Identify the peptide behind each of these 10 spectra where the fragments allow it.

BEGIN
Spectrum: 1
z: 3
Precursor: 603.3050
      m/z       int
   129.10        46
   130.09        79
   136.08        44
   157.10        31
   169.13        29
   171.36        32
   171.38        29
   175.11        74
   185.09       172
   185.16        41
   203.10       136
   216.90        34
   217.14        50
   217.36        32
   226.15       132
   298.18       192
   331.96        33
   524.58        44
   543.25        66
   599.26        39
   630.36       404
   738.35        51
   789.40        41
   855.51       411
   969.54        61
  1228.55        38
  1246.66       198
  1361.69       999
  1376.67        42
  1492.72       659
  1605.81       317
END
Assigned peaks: 630.36 (y6) | 855.51 (y8 +PK) | 969.54 (y9 +N) | 1246.66 (y12 +GGY) | 1361.69 (y13 +N(+0.98)) | 1492.72 (y14 +M) | 1605.81 (y15 +L) | 203.10 (b2 +TT) | 1376.67 (b13) | 185.09 (b2-H2O) | 298.18 (b3-H2O) | 175.11 (a2) | 226.15 (internal PK) | 136.08 (imm(Y))
Assignment: TTLMN(+0.98)GGYNPKPTVASR [secure]
Theoretical neutral mass: 1806.8934 Da
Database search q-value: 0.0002

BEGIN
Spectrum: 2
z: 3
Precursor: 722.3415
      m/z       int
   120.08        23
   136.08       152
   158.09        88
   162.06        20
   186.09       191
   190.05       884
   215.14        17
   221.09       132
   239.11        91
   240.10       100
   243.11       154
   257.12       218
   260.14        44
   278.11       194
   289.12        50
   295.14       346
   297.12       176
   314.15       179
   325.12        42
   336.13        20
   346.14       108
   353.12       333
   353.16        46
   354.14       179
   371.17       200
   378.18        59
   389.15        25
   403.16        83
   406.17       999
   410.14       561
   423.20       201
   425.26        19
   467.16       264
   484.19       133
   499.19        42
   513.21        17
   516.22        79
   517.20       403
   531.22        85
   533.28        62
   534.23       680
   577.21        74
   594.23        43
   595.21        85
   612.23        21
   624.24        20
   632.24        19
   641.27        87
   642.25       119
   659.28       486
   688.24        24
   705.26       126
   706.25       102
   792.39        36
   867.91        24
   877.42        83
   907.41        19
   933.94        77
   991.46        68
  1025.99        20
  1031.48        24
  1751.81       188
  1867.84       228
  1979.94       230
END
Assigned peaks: 533.28 (y4) | 792.39 (y6 +C(+57.02)V) | 907.41 (y7 +D) | 1751.81 (y14) | 933.94 (y15++ +N(+0.98)) | 1979.94 (y16 +I) | 1025.99 (y17++ +A) | 186.09 (b2 +NA) | 158.09 (a2) | 120.08 (imm(F))
Assignment: NAIN(+0.98)ERPLSFDDC(+57.02)VTWAR [uncertain]

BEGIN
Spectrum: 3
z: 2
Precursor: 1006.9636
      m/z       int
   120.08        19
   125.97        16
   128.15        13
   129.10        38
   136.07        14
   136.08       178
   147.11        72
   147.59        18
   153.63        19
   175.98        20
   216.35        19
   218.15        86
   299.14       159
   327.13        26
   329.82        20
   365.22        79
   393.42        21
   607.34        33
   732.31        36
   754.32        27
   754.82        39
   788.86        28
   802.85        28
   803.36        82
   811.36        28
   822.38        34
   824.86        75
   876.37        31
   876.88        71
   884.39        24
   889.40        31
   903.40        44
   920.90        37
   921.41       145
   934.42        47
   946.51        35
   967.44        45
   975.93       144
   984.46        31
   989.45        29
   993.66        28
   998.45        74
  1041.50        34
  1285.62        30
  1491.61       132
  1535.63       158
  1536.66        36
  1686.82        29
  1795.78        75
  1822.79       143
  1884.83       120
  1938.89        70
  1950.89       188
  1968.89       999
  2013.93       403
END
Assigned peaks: 147.11 (y1 +K) | 218.15 (y2 +A) | 365.22 (y3 +F) | 607.34 (y5 +EL) | 984.46 (y8 +PLE(+37.95)) | 1285.62 (y11 +SIT) | 1686.82 (y16) | 327.13 (b2 +YY) | 1535.63 (b14) | 1795.78 (b16 +LF) | 129.10 (y1-H2O) | 967.44 (y8-NH3) | 299.14 (a2) | 998.45 (parent-NH3++) | 120.08 (imm(F)) | 136.08 (imm(Y))
Assignment: YYGGESASITPLEELFAK and a calcium ion in place of two protons (+37.947 Da), position not fixed by the fragments [uncertain]

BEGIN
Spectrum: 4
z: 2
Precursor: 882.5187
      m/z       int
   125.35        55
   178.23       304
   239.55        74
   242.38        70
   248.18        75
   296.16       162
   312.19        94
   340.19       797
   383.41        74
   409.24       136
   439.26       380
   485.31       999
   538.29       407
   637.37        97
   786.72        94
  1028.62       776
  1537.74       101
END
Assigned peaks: 485.31 (y4) | 1028.62 (y9) | 296.16 (b3 +(+27.99)-GIP) | 409.24 (b4 +I) | 538.29 (b5 +E) | 637.37 (b6 +V) | 340.19 (internal PIE) | 439.26 (internal PIEV)
Assignment: (+27.99)-GIPIEVVPLAYVPIQK [uncertain]

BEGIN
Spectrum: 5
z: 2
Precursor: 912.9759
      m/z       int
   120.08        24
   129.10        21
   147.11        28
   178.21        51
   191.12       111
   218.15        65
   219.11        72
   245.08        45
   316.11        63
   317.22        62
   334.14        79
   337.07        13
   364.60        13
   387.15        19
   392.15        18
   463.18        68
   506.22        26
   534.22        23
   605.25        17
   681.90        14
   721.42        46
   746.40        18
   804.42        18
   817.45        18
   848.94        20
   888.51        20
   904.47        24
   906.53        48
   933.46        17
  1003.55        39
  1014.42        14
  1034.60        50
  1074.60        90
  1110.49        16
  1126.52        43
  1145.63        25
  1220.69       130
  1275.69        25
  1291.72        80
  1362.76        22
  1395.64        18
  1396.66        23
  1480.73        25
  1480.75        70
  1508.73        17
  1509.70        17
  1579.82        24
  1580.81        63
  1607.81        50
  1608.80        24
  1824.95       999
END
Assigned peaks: no assignments
Assignment: not identified

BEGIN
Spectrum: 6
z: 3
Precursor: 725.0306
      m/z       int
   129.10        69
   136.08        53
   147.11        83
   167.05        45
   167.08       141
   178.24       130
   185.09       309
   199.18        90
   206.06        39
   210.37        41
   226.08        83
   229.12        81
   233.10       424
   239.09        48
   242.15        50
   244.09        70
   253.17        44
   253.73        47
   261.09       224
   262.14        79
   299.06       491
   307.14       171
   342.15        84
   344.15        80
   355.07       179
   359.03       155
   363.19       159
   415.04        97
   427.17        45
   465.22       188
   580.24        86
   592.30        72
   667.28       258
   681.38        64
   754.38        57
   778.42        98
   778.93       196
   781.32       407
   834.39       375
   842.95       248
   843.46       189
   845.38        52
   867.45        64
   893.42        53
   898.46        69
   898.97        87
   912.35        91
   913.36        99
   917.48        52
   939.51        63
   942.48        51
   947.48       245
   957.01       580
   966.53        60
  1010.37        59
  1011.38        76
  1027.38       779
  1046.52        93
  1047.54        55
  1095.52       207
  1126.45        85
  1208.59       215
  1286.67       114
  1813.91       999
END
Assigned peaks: 147.11 (y1 +K) | 262.14 (y2 +S(+27.99)) | 363.19 (y3 +T) | 592.30 (y5 +TQ) | 834.39 (y7 +NQ) | 947.48 (y8 +I) | 1286.67 (y11 +PEI) | 778.42 (y13++ +LR) | 842.95 (y14++ +E) | 1813.91 (y15 +E) | 957.01 (y16++ +V) | 261.09 (b2 +EM) | 129.10 (y1-H2O) | 898.46 (y15-H2O++) | 898.97 (y15-NH3++) | 342.15 (b3-H2O) | 1095.52 (b9-H2O) | 1208.59 (b10-H2O) | 233.10 (a2) | 229.12 (internal VE)
Assignment: EMVEELRPEIINQTQTS(+27.99)K [probable]
Theoretical neutral mass: 2172.0732 Da
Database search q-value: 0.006

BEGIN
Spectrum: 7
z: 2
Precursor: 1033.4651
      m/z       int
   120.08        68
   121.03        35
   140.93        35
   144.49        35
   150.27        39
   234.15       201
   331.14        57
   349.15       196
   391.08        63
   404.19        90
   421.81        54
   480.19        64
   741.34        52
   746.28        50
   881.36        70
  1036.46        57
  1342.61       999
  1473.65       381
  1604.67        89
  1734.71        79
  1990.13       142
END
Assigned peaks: 234.15 (y2 +SK) | 741.34 (y7) | 1342.61 (y12) | 1473.65 (y13 +M) | 349.15 (b3 +FSN) | 480.19 (b4 +M) | 1604.67 (b14) | 331.14 (b3-H2O) | 120.08 (imm(F))
Assignment: FSNMLMPIFDEAADEVSK + a sodium ion in place of a proton (+21.982 Da) (site open) [uncertain]

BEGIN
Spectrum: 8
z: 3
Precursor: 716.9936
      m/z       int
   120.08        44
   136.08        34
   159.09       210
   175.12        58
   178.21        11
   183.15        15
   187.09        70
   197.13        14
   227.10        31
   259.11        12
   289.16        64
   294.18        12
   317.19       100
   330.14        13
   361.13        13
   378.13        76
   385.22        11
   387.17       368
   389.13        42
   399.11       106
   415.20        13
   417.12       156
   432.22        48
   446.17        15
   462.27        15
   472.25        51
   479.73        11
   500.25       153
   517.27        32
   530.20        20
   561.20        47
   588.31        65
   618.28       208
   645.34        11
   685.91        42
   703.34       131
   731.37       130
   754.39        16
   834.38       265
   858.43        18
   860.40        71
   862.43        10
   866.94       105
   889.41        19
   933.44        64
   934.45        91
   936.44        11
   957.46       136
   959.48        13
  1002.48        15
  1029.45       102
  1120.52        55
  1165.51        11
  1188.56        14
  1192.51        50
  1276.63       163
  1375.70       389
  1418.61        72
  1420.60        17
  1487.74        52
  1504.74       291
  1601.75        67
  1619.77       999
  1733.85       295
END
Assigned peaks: 175.12 (y1 +R) | 317.19 (y3 +AA) | 432.22 (y4 +D) | 618.28 (y6 +GE) | 731.37 (y7 +L) | 860.40 (y8 +E) | 957.46 (y9 +P) | 1120.52 (y10 +Y) | 1276.63 (y11 +R) | 1375.70 (y12 +V) | 1504.74 (y13 +E) | 1619.77 (y14 +D) | 866.94 (y15++ +L) | 417.12 (b3 +C(+39.99)SW) | 530.20 (b4 +L) | 1029.45 (b8) | 1192.51 (b9 +Y) | 1418.61 (b11 +PE) | 415.20 (y4-NH3) | 1601.75 (y14-H2O) | 399.11 (b3-H2O) | 389.13 (a3) | 500.25 (internal DEVR) | 136.08 (imm(Y)) | 159.09 (imm(W))
Assignment: C(+39.99)SWLDEVRYPELGEDAAR [favoured]

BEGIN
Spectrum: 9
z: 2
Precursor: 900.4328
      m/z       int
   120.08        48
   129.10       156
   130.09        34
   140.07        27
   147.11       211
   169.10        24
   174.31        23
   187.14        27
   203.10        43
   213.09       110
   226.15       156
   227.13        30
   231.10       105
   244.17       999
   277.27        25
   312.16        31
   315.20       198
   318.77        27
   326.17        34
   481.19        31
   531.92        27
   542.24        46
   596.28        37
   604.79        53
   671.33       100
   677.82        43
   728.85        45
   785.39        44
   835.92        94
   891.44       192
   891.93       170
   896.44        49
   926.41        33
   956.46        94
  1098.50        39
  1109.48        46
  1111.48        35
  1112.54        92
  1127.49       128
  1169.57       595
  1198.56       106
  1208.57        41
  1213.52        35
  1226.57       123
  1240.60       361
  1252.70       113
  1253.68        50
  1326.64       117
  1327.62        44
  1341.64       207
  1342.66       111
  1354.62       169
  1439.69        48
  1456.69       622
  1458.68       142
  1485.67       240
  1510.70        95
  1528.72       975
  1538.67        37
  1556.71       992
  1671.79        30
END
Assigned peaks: no assignments
Assignment: no peptide assigned

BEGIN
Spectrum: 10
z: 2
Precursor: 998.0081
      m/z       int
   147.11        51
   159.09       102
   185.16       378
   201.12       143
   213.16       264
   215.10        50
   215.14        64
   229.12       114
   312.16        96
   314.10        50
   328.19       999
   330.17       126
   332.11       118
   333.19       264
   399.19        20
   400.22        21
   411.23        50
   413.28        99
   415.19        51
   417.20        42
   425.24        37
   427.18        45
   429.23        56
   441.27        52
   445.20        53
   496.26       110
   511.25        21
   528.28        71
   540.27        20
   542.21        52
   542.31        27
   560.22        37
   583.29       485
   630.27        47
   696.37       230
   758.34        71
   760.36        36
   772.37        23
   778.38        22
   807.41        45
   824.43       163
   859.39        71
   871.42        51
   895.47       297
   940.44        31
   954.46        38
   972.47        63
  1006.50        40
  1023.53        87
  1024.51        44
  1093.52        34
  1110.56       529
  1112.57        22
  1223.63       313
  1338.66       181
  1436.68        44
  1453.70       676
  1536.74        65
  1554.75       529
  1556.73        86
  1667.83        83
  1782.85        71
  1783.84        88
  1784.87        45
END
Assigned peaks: 147.11 (y1 +K) | 333.19 (y2 +W) | 496.26 (y3 +Y) | 583.29 (y4 +S) | 696.37 (y5 +I) | 824.43 (y6 +Q) | 895.47 (y7 +A) | 1023.53 (y8 +Q) | 1110.56 (y9 +S) | 1223.63 (y10 +I) | 1338.66 (y11 +D) | 1453.70 (y12 +N(+0.98)) | 1554.75 (y13 +T) | 1667.83 (y14 +L) | 1782.85 (y15 +D) | 213.16 (b2 +IV) | 328.19 (b3 +D) | 441.27 (b4 +L) | 772.37 (b7 +TN(+0.98)D) | 807.41 (y6-NH3) | 1006.50 (y8-NH3) | 1093.52 (y9-NH3) | 1436.68 (y12-NH3) | 1536.74 (y13-H2O) | 185.16 (a2) | 413.28 (a4) | 201.12 (internal IS) | 215.10 (internal VD) | 215.14 (internal LT) | 229.12 (internal DL) | 312.16 (internal DLT-H2O) | 314.10 (internal TN(+0.98)D-H2O) | 330.17 (internal DLT) | 332.11 (internal TN(+0.98)D) | 415.19 (internal SQAQ) | 429.23 (internal VDLT) | 445.20 (internal DLTN(+0.98)) | 159.09 (imm(W))
Assignment: IVDLTN(+0.98)DISQAQISYWK [secure]
Theoretical neutral mass: 1993.9997 Da
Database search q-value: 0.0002

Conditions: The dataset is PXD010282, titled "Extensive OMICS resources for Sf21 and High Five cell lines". Species listed for the study: Spodoptera frugiperda and Trichoplusia ni. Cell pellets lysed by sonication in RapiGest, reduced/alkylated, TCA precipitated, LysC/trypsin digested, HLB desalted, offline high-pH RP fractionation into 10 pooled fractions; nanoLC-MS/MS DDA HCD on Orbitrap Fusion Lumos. The protease used was trypsin. Multiply charged fragments may be listed at their singly charged m/z, since the data were charge-deconvoluted.